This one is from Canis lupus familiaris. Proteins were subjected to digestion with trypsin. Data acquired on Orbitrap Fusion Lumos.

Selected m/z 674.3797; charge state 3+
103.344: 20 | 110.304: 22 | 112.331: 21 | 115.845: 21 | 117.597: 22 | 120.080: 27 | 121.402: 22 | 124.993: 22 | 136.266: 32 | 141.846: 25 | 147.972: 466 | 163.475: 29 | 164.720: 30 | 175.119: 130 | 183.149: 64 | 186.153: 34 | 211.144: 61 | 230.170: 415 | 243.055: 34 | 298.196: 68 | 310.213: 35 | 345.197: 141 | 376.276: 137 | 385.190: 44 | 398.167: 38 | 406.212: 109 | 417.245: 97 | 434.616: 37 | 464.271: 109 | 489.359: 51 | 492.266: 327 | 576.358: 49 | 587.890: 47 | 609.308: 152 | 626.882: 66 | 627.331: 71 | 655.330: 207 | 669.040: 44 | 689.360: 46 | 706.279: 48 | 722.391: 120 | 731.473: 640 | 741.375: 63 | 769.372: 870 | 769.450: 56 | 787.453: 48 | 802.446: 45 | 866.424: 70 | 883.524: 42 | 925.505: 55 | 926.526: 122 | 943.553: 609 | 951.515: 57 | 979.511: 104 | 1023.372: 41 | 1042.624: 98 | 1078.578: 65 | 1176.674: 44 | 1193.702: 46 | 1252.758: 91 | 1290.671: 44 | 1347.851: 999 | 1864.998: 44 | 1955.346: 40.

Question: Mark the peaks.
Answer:
| m/z | ion |
|---|---|
| 175.119 | y1 |
| 731.473 | y4 |
| 943.553 | y6 |
| 1042.624 | y7 |
| 1252.758 | y9 |
| 626.882 | y9++ |
| 345.197 | b1 |
| 492.266 | b2 |
| 655.330 | b3 |
| 769.372 | b4 |
| 866.424 | b5 |
| 979.511 | b6 |
| 1078.578 | b7 |
| 926.526 | y6-NH3 |
| 464.271 | a2 |
| 627.331 | a3 |
| 741.375 | a4 |
| 951.515 | a6 |
| 183.149 | PL-CO internal |
| 211.144 | PL internal |
| 310.213 | PLV internal |
| 120.080 | F immonium |
| 230.170 | intact tag |

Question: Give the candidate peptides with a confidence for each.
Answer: [TMT6plex]-DFYNPLVPDAQK[TMT6plex]R
Confidence: secure

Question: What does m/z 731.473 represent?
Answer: m/z: 731.473 | Ion: y4 | Description: the last 4 residues (AQKR), charge 1+

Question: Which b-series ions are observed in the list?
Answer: b1, b2, b3, b4, b5, b6 and b7.